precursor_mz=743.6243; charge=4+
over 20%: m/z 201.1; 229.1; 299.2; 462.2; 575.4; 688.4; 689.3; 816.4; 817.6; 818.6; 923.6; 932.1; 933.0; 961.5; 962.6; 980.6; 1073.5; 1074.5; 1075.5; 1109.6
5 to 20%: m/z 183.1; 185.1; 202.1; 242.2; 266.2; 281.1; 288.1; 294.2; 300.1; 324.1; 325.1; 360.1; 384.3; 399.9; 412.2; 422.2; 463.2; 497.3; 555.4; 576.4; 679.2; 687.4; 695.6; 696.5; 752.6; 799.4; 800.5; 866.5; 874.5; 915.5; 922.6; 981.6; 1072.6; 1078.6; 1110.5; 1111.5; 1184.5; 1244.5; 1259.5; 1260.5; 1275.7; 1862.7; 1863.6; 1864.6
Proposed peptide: DLMLMSHLQDNIQHADPPVQILYNR[Label:13C(6)15N(4)], high
PTMs: a heavy SILAC label on R25
Chemical formula: C123[13C]6H205N33[15N]4O39S2
Calculated monoisotopic mass: 2970.4720 Da
Error: -1.3 ppm
Matched intensity: 52%
Bonds covered: 14 of 24
Observed mass: 2970.468 Da
Stretches of unproven order: D1-L2, L4-H7, L8-D10, N11-A15
Labelled peaks: y(1) 185.1, a(2) 201.1, b(2) 229.1, y(2)-18 281.1, y(4)^2 288.1, y(2) 299.2, b(3) 360.1, y(3) 462.2, y(3) iso1 463.2, y(9)^2 555.4, y(4) 575.4, y(4) iso1 576.4, y(5) 688.4, y(5) iso1 689.3, y(6) 816.4, b(15)^2 874.5, y(7) 915.5, b(16)^2 932.1, b(17)^2 980.6, y(18)^2 1072.6, b(19)^2 1078.6, y(9) 1109.6, y(9) iso1 1110.5, b(10) 1184.5

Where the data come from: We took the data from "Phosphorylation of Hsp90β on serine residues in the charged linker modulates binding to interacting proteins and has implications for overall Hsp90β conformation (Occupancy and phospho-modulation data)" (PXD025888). The sample was sourced from Homo sapiens. MS instrument: Orbitrap Fusion. Expect fragment mass errors of up to 0.5 m/z.